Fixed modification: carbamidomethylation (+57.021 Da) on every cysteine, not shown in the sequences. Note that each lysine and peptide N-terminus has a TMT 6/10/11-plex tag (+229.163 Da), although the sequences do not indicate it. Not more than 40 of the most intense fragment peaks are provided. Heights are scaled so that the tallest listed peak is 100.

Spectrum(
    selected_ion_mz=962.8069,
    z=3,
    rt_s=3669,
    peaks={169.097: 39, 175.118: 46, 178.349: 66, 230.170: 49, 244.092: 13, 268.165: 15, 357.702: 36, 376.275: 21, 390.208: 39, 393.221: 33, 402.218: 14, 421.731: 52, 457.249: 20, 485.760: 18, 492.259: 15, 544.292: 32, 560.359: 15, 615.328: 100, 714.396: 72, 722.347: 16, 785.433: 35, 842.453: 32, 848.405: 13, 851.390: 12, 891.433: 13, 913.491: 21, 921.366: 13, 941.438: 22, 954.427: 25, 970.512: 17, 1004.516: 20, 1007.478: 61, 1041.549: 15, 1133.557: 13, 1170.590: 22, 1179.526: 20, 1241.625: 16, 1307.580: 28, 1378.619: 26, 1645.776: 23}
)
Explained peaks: {"b_5": 615.328, "b_6": 714.396, "y_9": 1007.478, "cleaved tag": 230.170, "y_1": 175.118, "AP internal": 169.097, "b_7": 785.433, "b_4": 544.292, "b_8": 842.453, "y_13": 1307.580, "y_14": 1378.619, "y_17": 1645.776, "b_12": 1170.590, "b_9": 913.491, "y_11": 1179.526, "b_10": 970.512, "y_6": 722.347, "b_13": 1241.625, "b_11": 1041.549, "y_4": 492.259, "PAV internal": 268.165, "b_2": 402.218, "AGD internal": 244.092, "y_7": 851.390}
Proposed sequence: GDAAAVAGAGAEAPAVAGAGDGVETESMVR (near certain)
Formula: C116[13C]4H197N34[15N]O45S | Theoretical neutral mass: 2885.4028 Da | Explained intensity: 64% | Backbone bonds with an ion: 19 of 29 | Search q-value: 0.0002 | Residues the ladder does not order: G1-D2, P14-V16, G18-A19, G20-D21, G22-V23, T25-E26, S27-V29

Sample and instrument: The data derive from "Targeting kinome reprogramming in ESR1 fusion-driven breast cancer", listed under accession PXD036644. Species listed for the study: Homo sapiens and Mus musculus. Recorded for this sample: material: patient-derived xenograft tumor; clinical group: ER-positive breast cancer; fraction: 05. Proteins were cut into peptides with trypsin. Instrument = LTQ Orbitrap; fragmentation = HCD.